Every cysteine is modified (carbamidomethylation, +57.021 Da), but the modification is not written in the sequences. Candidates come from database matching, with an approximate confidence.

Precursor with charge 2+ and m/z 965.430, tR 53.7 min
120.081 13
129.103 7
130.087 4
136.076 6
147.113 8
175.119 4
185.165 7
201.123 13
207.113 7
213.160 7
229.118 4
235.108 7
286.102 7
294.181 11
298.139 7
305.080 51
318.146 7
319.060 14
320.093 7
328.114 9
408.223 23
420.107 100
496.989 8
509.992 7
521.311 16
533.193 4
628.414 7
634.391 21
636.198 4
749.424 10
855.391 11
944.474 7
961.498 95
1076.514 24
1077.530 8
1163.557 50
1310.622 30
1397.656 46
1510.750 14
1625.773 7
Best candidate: [+43.0058]-TCDISFSDPDDLLNFK [0.99]
PTMs: carbamylation on the N-terminus
Molecular formula: C83H124N20O31S
Monoisotopic mass: 1928.8462 Da
Bond coverage: 13 of 15
Protein: NEDD8-conjugating enzyme Ubc12 (UBE2M, P61081)
Residues: 46-61
Taxon: Homo sapiens
Order not shown by the fragments: T1-C2, P9-D10
Ions assigned: 120.08 -> imm F, 129.10 -> y1-H2O, 130.09 -> y1-NH3, 147.11 -> y1, 201.12 -> internal IS, 207.11 -> internal SF-CO, 229.12 -> internal DI, 235.11 -> internal SF, 294.18 -> y2, 328.11 -> internal DPD, 408.22 -> y3, 521.31 -> y4, 533.19 -> b4, 634.39 -> y5, 749.42 -> y6, 944.47 -> y8-NH3, 961.50 -> y8, 1076.51 -> y9, 1163.56 -> y10, 1310.62 -> y11, 1397.66 -> y12, 1510.75 -> y13, 1625.77 -> y14

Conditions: The sample derives from Homo sapiens. The digestion used trypsin. Precursors were fragmented using HCD.